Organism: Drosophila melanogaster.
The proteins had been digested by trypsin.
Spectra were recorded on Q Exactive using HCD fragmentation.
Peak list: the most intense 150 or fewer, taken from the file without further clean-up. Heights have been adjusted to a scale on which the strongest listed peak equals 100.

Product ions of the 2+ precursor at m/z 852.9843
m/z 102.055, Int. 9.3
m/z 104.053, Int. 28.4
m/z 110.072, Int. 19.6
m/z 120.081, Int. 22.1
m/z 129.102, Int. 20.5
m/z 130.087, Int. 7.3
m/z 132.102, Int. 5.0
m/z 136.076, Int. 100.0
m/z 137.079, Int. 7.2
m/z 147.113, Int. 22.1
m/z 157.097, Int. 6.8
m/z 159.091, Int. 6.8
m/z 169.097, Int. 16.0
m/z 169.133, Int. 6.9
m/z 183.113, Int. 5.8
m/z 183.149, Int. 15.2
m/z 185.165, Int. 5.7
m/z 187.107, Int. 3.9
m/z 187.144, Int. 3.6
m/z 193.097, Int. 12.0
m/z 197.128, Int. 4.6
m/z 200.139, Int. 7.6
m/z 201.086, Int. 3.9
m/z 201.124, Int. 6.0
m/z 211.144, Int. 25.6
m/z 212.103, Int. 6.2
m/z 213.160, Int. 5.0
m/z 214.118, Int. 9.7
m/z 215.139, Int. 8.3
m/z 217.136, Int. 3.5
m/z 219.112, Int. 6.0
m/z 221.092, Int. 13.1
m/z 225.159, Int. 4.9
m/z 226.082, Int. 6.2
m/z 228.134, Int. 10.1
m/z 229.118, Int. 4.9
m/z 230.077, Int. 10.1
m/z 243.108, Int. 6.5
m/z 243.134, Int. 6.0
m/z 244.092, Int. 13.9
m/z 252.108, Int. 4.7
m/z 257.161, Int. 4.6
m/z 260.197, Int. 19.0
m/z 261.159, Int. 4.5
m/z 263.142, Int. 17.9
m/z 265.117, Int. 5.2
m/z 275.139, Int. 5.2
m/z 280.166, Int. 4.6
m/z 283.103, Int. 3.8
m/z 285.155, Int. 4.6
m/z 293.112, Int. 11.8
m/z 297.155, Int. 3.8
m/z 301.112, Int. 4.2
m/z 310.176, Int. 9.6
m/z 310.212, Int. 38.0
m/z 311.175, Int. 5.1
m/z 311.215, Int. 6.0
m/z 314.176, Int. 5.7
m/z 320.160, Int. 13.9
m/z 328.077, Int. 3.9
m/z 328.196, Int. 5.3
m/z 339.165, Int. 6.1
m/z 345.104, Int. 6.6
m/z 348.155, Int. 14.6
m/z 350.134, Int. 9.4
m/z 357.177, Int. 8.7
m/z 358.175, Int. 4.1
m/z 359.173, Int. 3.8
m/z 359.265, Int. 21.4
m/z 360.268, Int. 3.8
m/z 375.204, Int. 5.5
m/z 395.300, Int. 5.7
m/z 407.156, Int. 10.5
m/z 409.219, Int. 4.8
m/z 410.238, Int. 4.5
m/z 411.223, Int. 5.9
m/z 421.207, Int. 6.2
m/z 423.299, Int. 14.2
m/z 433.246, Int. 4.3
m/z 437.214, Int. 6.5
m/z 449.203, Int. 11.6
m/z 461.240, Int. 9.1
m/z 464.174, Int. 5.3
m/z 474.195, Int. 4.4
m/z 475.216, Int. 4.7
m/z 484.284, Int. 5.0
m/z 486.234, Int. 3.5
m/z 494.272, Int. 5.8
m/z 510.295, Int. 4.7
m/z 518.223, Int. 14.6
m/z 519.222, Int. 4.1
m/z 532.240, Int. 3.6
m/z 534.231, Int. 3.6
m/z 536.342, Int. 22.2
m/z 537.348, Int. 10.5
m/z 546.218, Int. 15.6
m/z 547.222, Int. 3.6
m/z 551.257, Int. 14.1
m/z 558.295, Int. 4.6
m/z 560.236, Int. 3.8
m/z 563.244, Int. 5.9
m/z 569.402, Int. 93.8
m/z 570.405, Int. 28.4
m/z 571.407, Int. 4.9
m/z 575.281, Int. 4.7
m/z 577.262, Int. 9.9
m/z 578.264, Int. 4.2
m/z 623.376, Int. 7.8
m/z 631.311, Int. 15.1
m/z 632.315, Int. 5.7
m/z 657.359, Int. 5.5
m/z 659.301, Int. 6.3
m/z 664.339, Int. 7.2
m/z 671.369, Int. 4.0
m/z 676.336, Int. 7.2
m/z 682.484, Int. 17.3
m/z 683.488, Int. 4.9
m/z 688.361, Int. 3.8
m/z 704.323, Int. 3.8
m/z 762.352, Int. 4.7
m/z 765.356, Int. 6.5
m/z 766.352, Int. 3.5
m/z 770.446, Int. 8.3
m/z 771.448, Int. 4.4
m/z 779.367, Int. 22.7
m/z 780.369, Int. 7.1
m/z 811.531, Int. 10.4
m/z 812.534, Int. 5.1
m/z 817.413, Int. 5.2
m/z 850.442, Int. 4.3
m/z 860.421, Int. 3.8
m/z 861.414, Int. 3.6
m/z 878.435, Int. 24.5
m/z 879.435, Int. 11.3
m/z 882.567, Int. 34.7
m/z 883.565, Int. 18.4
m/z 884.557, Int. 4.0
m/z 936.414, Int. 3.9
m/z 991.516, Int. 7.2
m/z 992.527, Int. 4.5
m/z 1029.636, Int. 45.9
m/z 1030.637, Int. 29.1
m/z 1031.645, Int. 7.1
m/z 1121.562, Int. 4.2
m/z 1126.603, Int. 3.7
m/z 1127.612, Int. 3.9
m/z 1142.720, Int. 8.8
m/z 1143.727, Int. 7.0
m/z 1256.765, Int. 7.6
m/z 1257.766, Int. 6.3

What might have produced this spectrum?
- VGYENLFAEIPIVIK, probability 99%

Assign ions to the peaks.
136.076 Y immonium, 569.402 y5, 1029.636 y9, 310.212 internal PIV, 882.567 y8, 1030.637 y9 isotope, 570.405 y5 isotope, 211.144 internal IP, 120.081 F immonium, 147.113 y1, 359.265 y3, 129.102 a2, 260.197 y2, 883.565 y8 isotope, 682.484 y6, 546.218 b5-NH3, 183.149 internal IP-CO, 348.155 internal FAE, 423.299 internal IPIV, 244.092 internal EN, 320.160 b3, 221.092 internal GY, 193.097 internal GY-CO, 293.112 internal YE, 449.203 b4, 407.156 internal YEN, 811.531 y7, 228.134 internal NL, 350.134 internal GYE, 102.055 E immonium, 461.240 internal LFAE, 1142.720 y10, 357.177 internal ENL, 215.139 internal EI-CO, 200.139 internal NL-CO, 1256.765 y11, 130.087 y1-NH3, 676.336 b6, 137.079 Y immonium isotope, 1031.645 y9 2nd isotope, 1143.727 y10 isotope, 157.097 b2, 1257.766 y11 isotope, 659.301 b6-NH3, 421.207 a4, 226.082 internal EN-H2O, 339.165 internal ENL-H2O, 311.215 internal PIV isotope, 219.112 internal FA, 243.134 internal EI, 411.223 internal AEIP, 563.244 b5, 185.165 internal IV-CO, 375.204 internal NLF, 265.117 internal YE-CO, 812.534 y7 isotope, 213.160 internal IV, 683.488 y6 isotope, 571.407 y5 2nd isotope, 261.159 internal LF, 201.086 internal AE, 360.268 y3 isotope, 547.222 b5-NH3 isotope